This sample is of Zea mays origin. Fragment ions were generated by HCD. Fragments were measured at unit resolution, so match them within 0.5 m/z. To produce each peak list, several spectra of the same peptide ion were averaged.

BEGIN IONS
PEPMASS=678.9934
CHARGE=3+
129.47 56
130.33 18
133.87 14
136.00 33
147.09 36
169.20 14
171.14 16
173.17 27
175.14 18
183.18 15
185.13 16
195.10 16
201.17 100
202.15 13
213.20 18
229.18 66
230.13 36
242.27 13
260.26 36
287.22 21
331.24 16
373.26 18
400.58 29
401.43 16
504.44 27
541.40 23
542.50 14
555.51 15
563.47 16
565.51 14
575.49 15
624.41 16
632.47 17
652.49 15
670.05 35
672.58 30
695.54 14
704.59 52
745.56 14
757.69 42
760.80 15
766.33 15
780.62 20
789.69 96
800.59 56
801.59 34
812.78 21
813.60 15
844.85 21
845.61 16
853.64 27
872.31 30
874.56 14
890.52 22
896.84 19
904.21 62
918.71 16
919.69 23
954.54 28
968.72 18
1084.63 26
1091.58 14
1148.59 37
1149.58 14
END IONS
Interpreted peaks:
y1 +K	147.09
y2 +L	260.26
y3 +L	373.26
y4 +M	504.44
y8	954.54
y9 +H	1091.58
y10 +G	1148.59
y11^2+ +V	624.41
y12^2+ +C[Carbamidomethyl]	704.59
y13^2+ +I	760.80
y14^2+ +G	789.69
y15^2+ +Q	853.64
y16^2+ +T	904.21
y17^2+ +E	968.72
b2 +VE	229.18
b10^2+	541.40
y2-18	242.27
y12-18^2+	695.54
y14-18^2+	780.62
a2	201.17
b14^2+ or y6	766.33
y10 isotope	1149.58
Peptide candidates:
1. VETQGIC[Carbamidomethyl]VGHTSM[Oxidation]DMLLK (prob. 90%)
2. VETQGIC[Carbamidomethyl]VGHTSMDM[Oxidation]LLK (prob. 10%)
The doubt is over which residue is modified.
Modified residues: carbamidomethylation on C7 and oxidation on M13
Formula: C84H143N23O29S3
Intensity explained: 44%
Bond coverage: 14 of 17